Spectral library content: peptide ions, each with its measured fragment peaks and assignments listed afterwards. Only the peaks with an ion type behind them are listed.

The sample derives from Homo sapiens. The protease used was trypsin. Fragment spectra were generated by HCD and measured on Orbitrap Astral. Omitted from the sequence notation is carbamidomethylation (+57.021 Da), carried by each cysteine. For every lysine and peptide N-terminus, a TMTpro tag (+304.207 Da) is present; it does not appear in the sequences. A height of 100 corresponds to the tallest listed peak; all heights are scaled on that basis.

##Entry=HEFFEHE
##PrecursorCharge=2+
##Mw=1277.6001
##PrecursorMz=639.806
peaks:
110.071,100 [H immonium] 285.119,55 [y2] 571.317,38 [b2]
267.108,29 [y2-H2O] 718.386,28 [b3] 442.274,22 [b1]
994.496,20 [b5] 120.080,19 [F immonium] 865.452,16 [b4]
837.458,12 [a4] 396.151,12 [y3-H2O] 414.279,9 [a1]
543.318,9 [a2] 690.389,8 [a3] 966.498,8 [a5]
433.229,6 [b4++] 708.295,6 [y5] 497.749,6 [b5++]
305.214,5 [intact tag] 690.290,4 [y5-H2O] 837.344,4 [y6]
277.118,4 [EF internal] 566.276,4 [b6++]
Match probability: 99%

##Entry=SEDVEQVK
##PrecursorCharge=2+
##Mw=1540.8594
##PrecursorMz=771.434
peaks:
636.318,100 [b3] 451.320,83 [y1] 992.484,61 [b6]
550.386,46 [y2] 864.421,42 [b5] 1091.554,40 [b7]
735.392,39 [b4] 807.488,36 [y4] 906.553,27 [y5]
521.290,15 [b2] 1021.579,13 [y6] 305.213,12 [intact tag]
964.486,12 [a6] 661.428,11 [y3-NH3]
Match probability: 99%